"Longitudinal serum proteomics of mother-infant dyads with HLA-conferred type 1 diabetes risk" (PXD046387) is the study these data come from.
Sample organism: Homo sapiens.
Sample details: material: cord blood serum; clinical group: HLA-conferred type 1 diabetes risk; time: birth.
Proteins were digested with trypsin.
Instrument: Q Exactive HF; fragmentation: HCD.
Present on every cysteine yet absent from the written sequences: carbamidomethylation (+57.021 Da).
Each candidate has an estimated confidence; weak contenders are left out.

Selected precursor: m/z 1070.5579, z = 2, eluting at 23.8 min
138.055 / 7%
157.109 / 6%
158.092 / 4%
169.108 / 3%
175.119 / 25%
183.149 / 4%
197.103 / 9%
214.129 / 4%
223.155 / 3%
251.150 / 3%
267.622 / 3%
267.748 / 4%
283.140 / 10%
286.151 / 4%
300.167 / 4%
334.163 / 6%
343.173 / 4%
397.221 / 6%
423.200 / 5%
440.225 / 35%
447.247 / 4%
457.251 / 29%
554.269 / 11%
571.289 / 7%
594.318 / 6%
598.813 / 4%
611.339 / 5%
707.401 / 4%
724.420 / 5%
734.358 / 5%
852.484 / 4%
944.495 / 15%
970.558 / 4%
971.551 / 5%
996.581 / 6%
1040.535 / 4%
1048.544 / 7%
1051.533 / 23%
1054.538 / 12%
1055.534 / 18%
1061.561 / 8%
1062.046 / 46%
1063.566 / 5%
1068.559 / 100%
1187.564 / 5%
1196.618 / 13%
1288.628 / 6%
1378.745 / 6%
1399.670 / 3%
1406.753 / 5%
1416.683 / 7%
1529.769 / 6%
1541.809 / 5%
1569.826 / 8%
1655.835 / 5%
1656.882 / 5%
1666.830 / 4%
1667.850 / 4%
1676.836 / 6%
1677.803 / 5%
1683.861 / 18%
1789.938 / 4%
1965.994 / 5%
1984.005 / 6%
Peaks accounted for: y1-H2O = 157.109, y1-NH3 = 158.092, y1 = 175.119, b2-NH3 = 197.103, b2 = 214.129, int HL-CO = 223.155, int HL = 251.150, int PGQ = 283.140, y2-NH3 = 286.151, b3-NH3 = 334.163, y3-NH3 = 343.173, y4-NH3 = 440.225, b4-NH3 = 447.247, y4 = 457.251, y5-NH3 = 554.269, y5 = 571.289, b5-NH3 = 594.318, b10^2+ = 598.813, b5 = 611.339, b6-NH3 = 707.401, b6 = 724.420, y6 = 734.358, b7 = 852.484, y8 = 944.495, b9-NH3 = 1051.533, y9-NH3 = 1055.534, p-NH3^2+ = 1062.046, b9 = 1068.559, b10 = 1196.618, y11 = 1288.628, y12-NH3 = 1399.670, b12 = 1406.753, y12 = 1416.683, y13 = 1529.769, b13 = 1569.826, b14-NH3 = 1666.830, y14 = 1676.836, b14 = 1683.861, y15 = 1789.938, b17 = 1965.994, y17 = 1984.005
Candidates, best first:
1. RGHLFLQTDQPIYNPGQR [high]
Mods: none; Chemical formula: C95H146N30O27; Share of listed intensity explained: 80%; Cleavages seen: 13 of 17; Observed mass: 2139.101 Da; Residues the ladder does not order: T8-D9, P11-I12, P15-Q17